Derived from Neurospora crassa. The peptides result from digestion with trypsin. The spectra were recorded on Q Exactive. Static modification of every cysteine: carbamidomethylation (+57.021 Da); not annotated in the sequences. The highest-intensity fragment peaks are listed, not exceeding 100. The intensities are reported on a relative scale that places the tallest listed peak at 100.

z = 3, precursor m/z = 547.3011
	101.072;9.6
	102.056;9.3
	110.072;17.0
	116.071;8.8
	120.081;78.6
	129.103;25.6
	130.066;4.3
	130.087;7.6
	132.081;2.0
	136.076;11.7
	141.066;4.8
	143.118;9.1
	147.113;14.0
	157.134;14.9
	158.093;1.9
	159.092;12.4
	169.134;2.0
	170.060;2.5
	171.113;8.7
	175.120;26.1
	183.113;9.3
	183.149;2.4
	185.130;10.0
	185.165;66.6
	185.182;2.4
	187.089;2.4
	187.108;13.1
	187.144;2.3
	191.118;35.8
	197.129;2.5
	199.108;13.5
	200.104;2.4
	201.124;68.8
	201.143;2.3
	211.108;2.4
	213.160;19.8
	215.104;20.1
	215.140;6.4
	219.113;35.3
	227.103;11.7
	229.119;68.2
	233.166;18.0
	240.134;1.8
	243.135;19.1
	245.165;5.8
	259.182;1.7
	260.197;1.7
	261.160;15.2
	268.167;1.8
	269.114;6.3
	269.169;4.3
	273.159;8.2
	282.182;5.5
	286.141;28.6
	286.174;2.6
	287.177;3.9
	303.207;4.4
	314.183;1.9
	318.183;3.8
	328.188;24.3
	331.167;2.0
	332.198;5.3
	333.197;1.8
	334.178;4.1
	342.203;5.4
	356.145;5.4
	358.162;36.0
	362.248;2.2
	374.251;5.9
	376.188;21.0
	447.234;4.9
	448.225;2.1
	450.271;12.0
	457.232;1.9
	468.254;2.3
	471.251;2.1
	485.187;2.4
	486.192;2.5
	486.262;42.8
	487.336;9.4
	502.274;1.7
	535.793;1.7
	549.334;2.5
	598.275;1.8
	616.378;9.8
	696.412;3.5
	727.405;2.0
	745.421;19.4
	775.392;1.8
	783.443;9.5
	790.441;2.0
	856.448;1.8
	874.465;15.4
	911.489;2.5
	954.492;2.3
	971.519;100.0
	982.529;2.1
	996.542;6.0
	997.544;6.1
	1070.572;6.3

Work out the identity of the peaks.
175.120 -> y_1+ +R, 374.251 -> y_3+ +AK, 487.336 -> y_4+ +L, 616.378 -> y_5+ +E, 745.421 -> y_6+ +E, 874.465 -> y_7+ +E, 971.519 -> y_8+ +P, 486.262 -> y_8++, 535.793 -> y_9++ +V, 213.160 -> b_2+ +VL, 328.188 -> b_3+ +D, 158.093 -> y_1-NH3+, 727.405 -> y_6-H2O+, 856.448 -> y_7-H2O+, 954.492 -> y_8-NH3+, 185.165 -> a_2+, 342.203 -> int LDL, 356.145 -> int PEE, 358.162 -> int DLE, 457.232 -> int DLEV, 485.187 -> int PEEE, 598.275 -> int PEEEL, 102.056 -> Imm-E

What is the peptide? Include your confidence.
VLDLEVPEEELAKR (confident, 99%)

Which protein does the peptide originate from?
dihydroxy-acid dehydratase (NCU04579, Q1K658), residues 549 to 562.

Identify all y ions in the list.
y1, y3, y4, y5, y6, y7, y8 and y9.

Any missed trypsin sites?
The enzyme failed to cut after K13, giving a count of 1.

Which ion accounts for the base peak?
The annotation at m/z 971.519 is y_8+, which stands for the last 8 residues (PEEELAKR), charge 1+.